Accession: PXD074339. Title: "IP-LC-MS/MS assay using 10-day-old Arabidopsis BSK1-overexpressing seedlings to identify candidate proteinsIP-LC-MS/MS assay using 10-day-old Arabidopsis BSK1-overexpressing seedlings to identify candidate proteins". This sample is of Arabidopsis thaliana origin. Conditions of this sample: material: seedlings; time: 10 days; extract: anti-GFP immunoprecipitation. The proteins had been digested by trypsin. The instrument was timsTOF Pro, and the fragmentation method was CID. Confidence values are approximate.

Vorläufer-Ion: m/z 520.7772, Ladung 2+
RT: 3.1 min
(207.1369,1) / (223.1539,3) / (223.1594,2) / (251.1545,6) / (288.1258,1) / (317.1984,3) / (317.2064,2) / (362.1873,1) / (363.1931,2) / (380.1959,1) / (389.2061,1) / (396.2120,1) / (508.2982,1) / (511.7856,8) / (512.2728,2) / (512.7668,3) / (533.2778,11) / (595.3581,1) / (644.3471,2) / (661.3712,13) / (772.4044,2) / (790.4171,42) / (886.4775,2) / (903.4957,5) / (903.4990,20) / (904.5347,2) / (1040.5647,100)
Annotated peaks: y3 +AAR at 317.1984, y5 +SE at 533.2778, y6 +K at 661.3712, y7 +E at 790.4171, y8 +L at 903.4957, b2 +HL at 251.1545, b3 +E at 380.1959, b4 +K at 508.2982, y6-NH3 at 644.3471, y7-H2O at 772.4044, y8-NH3 at 886.4775, b3-H2O at 362.1873, b7-H2O²⁺ at 389.2061, a2 at 223.1594, p-H2O²⁺ at 511.7856, p-NH3²⁺ at 512.2728, p at 1040.5647, int. SEA at 288.1258
Putative IDs:
  HLEKSEAAR (99%)
Formula: C43H73N15O15 | Monoisotopic mass: 1039.5411 Da | Share of listed intensity explained: 86% | Backbone bonds with an ion: 5 of 8 | Measured neutral mass: 1039.540 Da | Order taken from the database: S5-E6, A7-R9